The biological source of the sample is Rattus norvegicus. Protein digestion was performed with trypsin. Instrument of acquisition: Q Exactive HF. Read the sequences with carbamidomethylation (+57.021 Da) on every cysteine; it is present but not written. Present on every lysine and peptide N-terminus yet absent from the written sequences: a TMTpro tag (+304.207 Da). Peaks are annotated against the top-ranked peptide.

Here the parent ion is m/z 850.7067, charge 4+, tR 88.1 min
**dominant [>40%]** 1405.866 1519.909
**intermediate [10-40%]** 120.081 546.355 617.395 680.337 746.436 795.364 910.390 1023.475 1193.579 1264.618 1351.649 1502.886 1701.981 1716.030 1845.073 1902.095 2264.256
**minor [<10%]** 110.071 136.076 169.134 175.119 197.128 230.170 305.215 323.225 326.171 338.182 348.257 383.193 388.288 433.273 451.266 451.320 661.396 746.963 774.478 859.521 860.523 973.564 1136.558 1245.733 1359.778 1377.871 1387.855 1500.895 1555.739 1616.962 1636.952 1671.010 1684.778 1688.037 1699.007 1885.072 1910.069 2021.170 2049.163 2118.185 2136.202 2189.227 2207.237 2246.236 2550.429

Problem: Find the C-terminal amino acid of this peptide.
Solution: Arginine, i.e. R.

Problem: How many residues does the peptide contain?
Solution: 25 amino acid residues.

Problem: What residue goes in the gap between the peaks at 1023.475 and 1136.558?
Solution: Delta = 113.083; match: leucine or isoleucine (L/I) (residue mass 113.084).

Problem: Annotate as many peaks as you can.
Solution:
mz,ion
120.081,Imm-F
136.076,Imm-Y
169.134,int. PV-28
175.119,y1
197.128,int. PV
305.215,cleaved tag
326.171,int. PVE
338.182,y2
383.193,int. PVEG
433.273,b1
451.266,y3
546.355,b2
617.395,b3
661.396,int. NKN
680.337,y5
746.436,b4
774.478,int. LNKN
795.364,y6
859.521,b5
910.390,y7
973.564,b6
1023.475,y8
1136.558,y9
1193.579,y10
1264.618,y11
1351.649,y12
1377.871,a7
1387.855,b7-18
1405.866,b7
1502.886,b8-17
1519.909,b8
1555.739,y14
1616.962,b9
1684.778,y15
1688.037,a10
1699.007,b10-17
1716.030,b10
1845.073,b11
1885.072,b12-17
1902.095,b12
2021.170,a13
2049.163,b13
2118.185,b14-18
2136.202,b14
2189.227,b15-18
2207.237,b15
2246.236,b16-18
2264.256,b16

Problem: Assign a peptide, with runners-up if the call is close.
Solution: QLAELNKNPVEGFSAGLIDDNDLYR
Est. probability: 0.99

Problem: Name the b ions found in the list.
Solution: b1, b2, b3, b4, b5, b6, b7, b8, b9, b10, b11, b12, b13, b14, b15 and b16.

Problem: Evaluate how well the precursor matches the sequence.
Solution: Error in ppm: +0.3 (calculated m/z 850.7065).